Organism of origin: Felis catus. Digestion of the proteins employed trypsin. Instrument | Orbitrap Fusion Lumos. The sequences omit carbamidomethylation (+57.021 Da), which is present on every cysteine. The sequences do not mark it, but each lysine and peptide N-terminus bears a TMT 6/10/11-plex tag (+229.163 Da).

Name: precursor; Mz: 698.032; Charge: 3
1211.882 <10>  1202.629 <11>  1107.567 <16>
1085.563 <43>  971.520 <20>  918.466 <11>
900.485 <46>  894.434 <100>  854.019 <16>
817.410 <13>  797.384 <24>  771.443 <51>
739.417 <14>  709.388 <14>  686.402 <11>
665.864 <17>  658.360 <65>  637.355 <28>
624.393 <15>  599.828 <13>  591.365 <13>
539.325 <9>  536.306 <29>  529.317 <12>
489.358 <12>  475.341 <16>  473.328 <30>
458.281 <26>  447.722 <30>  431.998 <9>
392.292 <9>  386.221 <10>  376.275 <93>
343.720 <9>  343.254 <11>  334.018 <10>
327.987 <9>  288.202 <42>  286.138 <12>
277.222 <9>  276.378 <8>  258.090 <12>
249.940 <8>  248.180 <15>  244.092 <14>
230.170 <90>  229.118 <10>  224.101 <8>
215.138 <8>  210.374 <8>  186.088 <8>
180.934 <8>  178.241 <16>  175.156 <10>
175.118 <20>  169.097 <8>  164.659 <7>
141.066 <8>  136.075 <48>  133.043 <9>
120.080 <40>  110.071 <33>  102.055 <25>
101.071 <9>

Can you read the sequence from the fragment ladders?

The uncharged mass of the precursor at m/z 698.032 (3+) is 2091.074 Da.

The y ladder begins at 19.018 (water plus a proton) and is read from the C-terminus:
y1 376.275: +357.257 = K(+229.16)
y2 536.306: +160.031 = C(+57.02)
y3 637.355: +101.049 = T
y4 797.384: +160.029 = C(+57.02)
y5 894.434: +97.050 = P
End of the y ladder to MH+: 1197.65 = an unassigned stretch

b ladder, read from the N-terminal end, beginning with a proton (1.007):
b2 458.281: +457.274 = a gap consistent with D + L/I, or E + V, or M + P, after taking off the terminal +229.16
b3 529.317: +71.036 = A
b4 658.360: +129.043 = E
b5 771.443: +113.083 = L/I
b6 900.485: +129.042 = E
b7 971.520: +71.035 = A
b8 1085.563: +114.043 = N

Given the precursor mass, the b ion at 1085.563 and the y ion at 894.434 break bonds that are 113.09 apart: L/I

Together the steps give {457.274}AELEANLPCTCK, with each open stretch written as its mass. Mass does not tell L from I, so L stands for either.

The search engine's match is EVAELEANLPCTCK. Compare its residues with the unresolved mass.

[TMT6plex]-EV accounts for the 457.274 gap (calc. 457.274).
The whole peptide comes to 2091.075 Da, against 2091.074 measured.

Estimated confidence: very high
Assigned peaks: {"102.055": "immonium E", "133.043": "immonium C(cam)", "186.088": "internal AN", "230.170": "whole tag", "258.090": "internal PC", "376.275": "y1", "447.722": "y5^2", "458.281": "b2", "529.317": "b3", "536.306": "y2", "637.355": "y3", "658.360": "b4", "771.443": "b5", "797.384": "y4", "894.434": "y5", "900.485": "b6", "971.520": "b7", "1085.563": "b8"}